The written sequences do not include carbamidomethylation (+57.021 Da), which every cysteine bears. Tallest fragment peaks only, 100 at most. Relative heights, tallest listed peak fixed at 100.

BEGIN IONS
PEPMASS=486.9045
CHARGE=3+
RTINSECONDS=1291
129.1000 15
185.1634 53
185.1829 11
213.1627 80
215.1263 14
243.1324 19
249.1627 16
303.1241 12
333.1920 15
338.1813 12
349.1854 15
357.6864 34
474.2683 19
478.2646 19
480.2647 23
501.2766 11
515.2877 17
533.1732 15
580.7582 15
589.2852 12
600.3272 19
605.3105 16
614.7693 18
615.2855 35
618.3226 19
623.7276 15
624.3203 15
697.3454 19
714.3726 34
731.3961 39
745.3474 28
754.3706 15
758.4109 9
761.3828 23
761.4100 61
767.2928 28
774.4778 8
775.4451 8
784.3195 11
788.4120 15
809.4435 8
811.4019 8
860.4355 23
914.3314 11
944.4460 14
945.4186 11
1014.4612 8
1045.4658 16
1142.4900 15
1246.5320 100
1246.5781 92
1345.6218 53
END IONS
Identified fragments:
  333.19 y2
  480.26 y3
  714.37 y5
  357.69 y5++
  1045.47 y8
  1246.53 y10
  1345.62 y11
  213.16 b2
  515.29 b5
  745.35 b7
  697.35 y5-NH3
  811.40 y6-H2O
  1142.49 y9-NH3
  614.77 y10-H2O++
  185.16 a2
Candidate: IVSNTDDPHFWK
Confidence: 99%
PTMs: none
Formula: C67H95N17O20
Theoretical neutral mass: 1457.6939 Da
Error: -1.5 ppm
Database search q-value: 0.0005
Neutral mass: 1457.692 Da
Residues the ladder does not order: S3-N4, P8-H9, W11-K12

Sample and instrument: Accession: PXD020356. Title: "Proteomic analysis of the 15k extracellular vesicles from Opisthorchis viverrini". Sampled organism(s): Opisthorchis viverrini. Conditions of this sample: material: extracellular vesicles pelleting at 15,000 g (microvesicles); extract: EV cargo (luminal) proteins. The proteins were cleaved with trypsin. Instrument of acquisition: TripleTOF 6600.